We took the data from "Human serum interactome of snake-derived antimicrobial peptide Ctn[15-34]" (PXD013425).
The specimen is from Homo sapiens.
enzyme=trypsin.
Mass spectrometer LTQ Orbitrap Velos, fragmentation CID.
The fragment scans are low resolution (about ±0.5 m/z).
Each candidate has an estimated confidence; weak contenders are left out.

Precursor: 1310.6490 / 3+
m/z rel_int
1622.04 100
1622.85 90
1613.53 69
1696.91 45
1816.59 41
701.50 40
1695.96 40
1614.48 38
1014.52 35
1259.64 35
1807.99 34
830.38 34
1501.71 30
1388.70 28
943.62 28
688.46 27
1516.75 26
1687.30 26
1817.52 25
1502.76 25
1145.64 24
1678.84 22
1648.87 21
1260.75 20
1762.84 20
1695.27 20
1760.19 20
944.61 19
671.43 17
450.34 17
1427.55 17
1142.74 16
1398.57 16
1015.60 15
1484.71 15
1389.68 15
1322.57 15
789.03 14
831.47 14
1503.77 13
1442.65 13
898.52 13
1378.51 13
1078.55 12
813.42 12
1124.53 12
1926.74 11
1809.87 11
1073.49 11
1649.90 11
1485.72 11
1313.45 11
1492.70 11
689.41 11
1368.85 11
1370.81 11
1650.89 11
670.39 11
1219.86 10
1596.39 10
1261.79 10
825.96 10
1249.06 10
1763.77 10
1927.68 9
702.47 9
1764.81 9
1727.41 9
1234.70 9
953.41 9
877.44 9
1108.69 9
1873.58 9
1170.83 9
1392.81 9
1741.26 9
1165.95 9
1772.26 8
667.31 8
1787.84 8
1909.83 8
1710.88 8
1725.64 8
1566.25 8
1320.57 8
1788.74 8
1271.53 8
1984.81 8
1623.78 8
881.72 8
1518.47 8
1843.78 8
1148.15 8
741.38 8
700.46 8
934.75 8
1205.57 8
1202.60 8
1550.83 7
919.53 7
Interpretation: NAIGGKFPLYNLGFGNNLNYNFLENMALENHGFAR
Match confidence: 99%
Modifications: none
Formula: C179H261N49O50S
Calculated monoisotopic mass: 3928.9108 Da
Error: +3.7 ppm
Intensity explained: 47%
Source protein: Inter-alpha-trypsin inhibitor heavy chain H3 (ITIH3, Q06033)
Organism: Homo sapiens
Neutral mass: 3928.925 Da
Order not fixed by the main ion series: N1-I3, G5-K6, P8-L9, Y10-N11, L12-F14, G15-Y20, N30-H31, G32-R35
Ions assigned: y(4) at 450.34; b(7)-H2O at 670.39; b(7)-NH3 at 671.43; b(7) at 688.46; b(7) isotope at 689.41; y(6) at 701.50; y(6) isotope at 702.47; y(7)-NH3 or y(21)³⁺ at 813.42; y(7) at 830.38; y(7) isotope at 831.47; b(9) at 898.52; y(24)³⁺ at 919.53; y(8) at 943.62; y(8) isotope at 944.61; y(9) at 1014.52; y(9) isotope at 1015.60; y(10) at 1145.64; y(21)²⁺ at 1219.86; y(11) at 1259.64; y(11) isotope at 1260.75; y(24)²⁺ at 1378.51; y(12) at 1388.70; y(12) isotope at 1389.68; y(13)-NH3 at 1484.71; y(13)-NH3 isotope at 1485.72; b(14) at 1492.70; y(13) at 1501.71; y(13) isotope at 1502.76; y(26)²⁺ at 1516.75; b(28)²⁺ at 1550.83; y(28)²⁺ at 1622.04; y(14) at 1648.87; y(14) isotope at 1649.90; y(29)²⁺ at 1695.27; y(15) at 1762.84; y(15) isotope at 1763.77; y(31)²⁺ at 1787.84; y(32)²⁺ at 1816.59